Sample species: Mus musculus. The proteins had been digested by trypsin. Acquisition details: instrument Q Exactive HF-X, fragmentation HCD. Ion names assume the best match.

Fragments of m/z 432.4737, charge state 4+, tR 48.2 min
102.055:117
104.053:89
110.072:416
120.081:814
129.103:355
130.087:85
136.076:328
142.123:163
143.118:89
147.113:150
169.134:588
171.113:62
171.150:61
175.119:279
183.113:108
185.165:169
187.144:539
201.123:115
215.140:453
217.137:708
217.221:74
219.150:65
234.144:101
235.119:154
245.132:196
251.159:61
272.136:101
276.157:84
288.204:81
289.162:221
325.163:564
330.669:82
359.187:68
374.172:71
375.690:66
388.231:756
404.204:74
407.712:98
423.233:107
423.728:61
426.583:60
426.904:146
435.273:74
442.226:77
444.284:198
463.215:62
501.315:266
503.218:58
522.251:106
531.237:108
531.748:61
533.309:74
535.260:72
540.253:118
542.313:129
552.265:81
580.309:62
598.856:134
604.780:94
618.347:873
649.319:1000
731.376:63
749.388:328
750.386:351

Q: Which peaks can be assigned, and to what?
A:
y1+: 175.119
y2+: 289.162
y3+: 388.231
y4+: 501.315
y4++: 251.159
b2+: 235.119
b8++: 463.215
b10++: 540.253
y2-NH3+: 272.136
b11-H2O++: 604.780
immonium H: 110.072
immonium F: 120.081

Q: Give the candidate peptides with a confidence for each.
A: HPVSC(cam)KDTPGFIVNR
Estimated confidence: 0.99

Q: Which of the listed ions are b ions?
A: b2, b8 and b10.